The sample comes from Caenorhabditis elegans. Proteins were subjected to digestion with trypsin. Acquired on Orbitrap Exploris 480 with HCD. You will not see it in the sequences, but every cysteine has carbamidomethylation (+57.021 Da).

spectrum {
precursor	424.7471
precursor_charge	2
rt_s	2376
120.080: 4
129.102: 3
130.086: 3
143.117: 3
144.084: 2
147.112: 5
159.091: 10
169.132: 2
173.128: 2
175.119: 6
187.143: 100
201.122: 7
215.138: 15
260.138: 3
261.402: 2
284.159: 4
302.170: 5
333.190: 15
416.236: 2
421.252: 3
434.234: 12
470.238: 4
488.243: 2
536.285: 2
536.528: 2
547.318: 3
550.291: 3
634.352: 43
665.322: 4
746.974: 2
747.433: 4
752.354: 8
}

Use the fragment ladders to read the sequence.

A precursor at m/z 424.7471 with charge 2+ means a neutral mass of 847.480 Da.

y series from the C-terminal end, starting value H2O + H+ (19.018):
y1 147.112: +128.094 = K
y2 333.190: +186.078 = W
y3 434.234: +101.044 = T
y4 547.318: +113.084 = L/I
y5 634.352: +87.034 = S
y6 747.433: +113.081 = L/I
Subtract the last y ion from the whole peptide (MH+): 101.05 = T

With a proton (1.007) as the starting point, the b ladder from the N-terminus reads:
b2 215.138: +214.131 = tentatively L/I + T, order unknown
b3 302.170: +87.032 = S

With a calculated mass of 847.480 Da, TLSLTWK is the matched peptide. Caveat: nothing in these steps tells L from I.

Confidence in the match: very strong
Fragment ions:
187.143  a2
634.352  y5
215.138  b2
333.190  y2
434.234  y3
159.091  immonium W
201.122  int(LS)
147.112  y1
302.170  b3
747.433  y6
284.159  b3-H2O
129.102  y1-H2O
130.086  y1-NH3
547.318  y4
173.128  int(LS-CO)
488.243  int(SLTW)
416.236  prec-NH3^2